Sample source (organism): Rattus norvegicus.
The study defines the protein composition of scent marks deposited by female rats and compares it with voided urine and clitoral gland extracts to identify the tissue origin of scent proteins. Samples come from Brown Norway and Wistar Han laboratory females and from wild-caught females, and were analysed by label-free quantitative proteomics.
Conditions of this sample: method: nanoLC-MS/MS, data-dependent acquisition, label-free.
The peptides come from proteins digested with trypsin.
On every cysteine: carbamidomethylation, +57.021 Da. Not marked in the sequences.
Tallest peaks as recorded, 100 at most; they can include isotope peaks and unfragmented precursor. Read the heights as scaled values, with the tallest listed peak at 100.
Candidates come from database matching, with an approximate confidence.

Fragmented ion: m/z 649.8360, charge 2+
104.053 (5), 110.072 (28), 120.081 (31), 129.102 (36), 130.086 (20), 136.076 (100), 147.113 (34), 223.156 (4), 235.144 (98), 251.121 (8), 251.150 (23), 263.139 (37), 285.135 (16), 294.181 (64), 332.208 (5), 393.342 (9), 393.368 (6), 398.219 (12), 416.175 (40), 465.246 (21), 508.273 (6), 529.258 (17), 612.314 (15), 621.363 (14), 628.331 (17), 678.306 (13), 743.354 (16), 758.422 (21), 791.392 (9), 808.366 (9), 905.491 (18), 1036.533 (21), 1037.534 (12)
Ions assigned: {"147.11": "y1", "294.18": "y2", "508.27": "y4", "621.36": "y5", "758.42": "y6", "905.49": "y7", "1036.53": "y8", "263.14": "b2", "678.31": "b5", "791.39": "b6", "129.10": "y1-H2O", "130.09": "y1-NH3", "235.14": "a2", "223.16": "int HL-CO", "251.15": "int HL", "285.14": "int FH", "398.22": "int FHL", "416.18": "int MFH", "465.25": "int HLVN[Deamidated]", "529.26": "int MFHL", "104.05": "immonium M", "110.07": "immonium H", "120.08": "immonium F", "136.08": "immonium Y", "1037.53": "y8 M+1"}
Hits:
  YVMFHLVN[Deamidated]FK, 0.98
Chemical formula: C64H91N13O14S | Monoisotopic mass: 1297.6529 Da | Observed mass: 1297.657 Da | Order not shown by the fragments: Y1-V2, V7-N8